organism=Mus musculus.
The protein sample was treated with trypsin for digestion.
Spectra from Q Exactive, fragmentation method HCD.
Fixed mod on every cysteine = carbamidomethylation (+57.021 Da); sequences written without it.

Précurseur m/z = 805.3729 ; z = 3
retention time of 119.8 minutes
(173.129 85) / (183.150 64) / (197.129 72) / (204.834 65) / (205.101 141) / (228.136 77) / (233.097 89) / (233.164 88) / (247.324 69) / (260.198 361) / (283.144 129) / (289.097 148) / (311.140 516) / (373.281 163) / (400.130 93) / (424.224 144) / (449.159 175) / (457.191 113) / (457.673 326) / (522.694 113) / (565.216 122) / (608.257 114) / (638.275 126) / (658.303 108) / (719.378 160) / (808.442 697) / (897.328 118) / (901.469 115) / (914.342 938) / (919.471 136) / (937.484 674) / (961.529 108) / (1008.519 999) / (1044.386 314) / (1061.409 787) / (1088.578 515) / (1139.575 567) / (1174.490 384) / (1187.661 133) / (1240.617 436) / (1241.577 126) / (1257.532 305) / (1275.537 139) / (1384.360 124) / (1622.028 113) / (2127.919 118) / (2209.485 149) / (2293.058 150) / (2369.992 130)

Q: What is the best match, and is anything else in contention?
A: GFHDNNNDFLTMAECQFIIK, 99%

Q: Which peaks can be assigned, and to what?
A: y2 = 260.198; y3 = 373.281; y6 = 808.442; y7 = 937.484; y8 = 1008.519; y9 = 1139.575; y10 = 1240.617; b2 = 205.101; b4 = 457.191; b8 = 914.342; b8^2 = 457.673; b9 = 1061.409; b10 = 1174.490; b11 = 1275.537; b11^2 = 638.275; y7-18 = 919.471; b8-17 = 897.328; b8-17^2 = 449.159; b9-17 = 1044.386; b9-17^2 = 522.694; b11-18 = 1257.532; internal TM = 233.097; internal CQ = 289.097

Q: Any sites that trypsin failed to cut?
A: No missed sites.

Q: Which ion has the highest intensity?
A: It is y8 at m/z 1008.519: the last 8 residues (AECQFIIK), charge 1+.

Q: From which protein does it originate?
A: Anoctamin-10 (Ano10, Q8BH79), residues 110 to 129.